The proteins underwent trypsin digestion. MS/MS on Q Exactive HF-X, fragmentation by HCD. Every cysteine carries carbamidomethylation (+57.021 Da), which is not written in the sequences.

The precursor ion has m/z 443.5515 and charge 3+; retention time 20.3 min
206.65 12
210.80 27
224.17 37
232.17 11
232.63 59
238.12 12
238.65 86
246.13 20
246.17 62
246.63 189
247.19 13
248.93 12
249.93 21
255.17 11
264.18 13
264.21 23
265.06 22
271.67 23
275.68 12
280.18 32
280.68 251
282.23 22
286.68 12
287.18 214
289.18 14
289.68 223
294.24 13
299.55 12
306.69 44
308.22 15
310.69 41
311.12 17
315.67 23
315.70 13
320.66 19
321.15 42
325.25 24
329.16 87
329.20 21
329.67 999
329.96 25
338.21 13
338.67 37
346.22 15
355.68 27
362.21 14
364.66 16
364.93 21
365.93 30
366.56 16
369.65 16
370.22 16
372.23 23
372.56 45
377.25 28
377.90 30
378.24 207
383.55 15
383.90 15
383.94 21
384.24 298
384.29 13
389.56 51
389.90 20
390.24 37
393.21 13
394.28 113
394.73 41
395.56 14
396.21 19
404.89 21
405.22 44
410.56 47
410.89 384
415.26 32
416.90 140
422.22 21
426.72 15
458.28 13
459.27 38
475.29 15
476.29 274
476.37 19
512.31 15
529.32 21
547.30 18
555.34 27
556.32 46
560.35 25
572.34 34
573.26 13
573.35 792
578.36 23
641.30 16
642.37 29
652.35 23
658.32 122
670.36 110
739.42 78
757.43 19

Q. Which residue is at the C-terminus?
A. Arginine, i.e. R.

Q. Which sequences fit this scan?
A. R(+6.02)R(+6.02)S(+79.97)PS(+79.97)PPPTR(+6.02), confident

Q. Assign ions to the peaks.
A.
- 238.12: b3-NH3 2+
- 238.65: y4 2+
- 246.17: b4-H3PO4 2+
- 246.63: b3 2+
- 264.18: y2-H2O
- 265.06: S(+79.97)P internal
- 287.18: y5 2+
- 308.22: b2-NH3
- 325.25: b2
- 329.67: b5-H3PO4 2+
- 362.21: y3-NH3
- 369.65: b5-H2O 2+
- 370.22: y7-H3PO4 2+
- 393.21: PPPT internal
- 394.28: b3-H3PO4
- 410.89: parent-H3PO4 3+
- 426.72: b7-H3PO4 2+
- 458.28: y4-H2O
- 459.27: y4-NH3
- 476.29: y4
- 555.34: y5-H2O
- 556.32: y5-NH3
- 573.35: y5
- 642.37: y6-H3PO4
- 658.32: b5-H3PO4
- 739.42: y7-H3PO4

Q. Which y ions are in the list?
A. y4 and y5.

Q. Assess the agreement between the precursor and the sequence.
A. Error +2.2 ppm vs. calculated m/z 443.5505.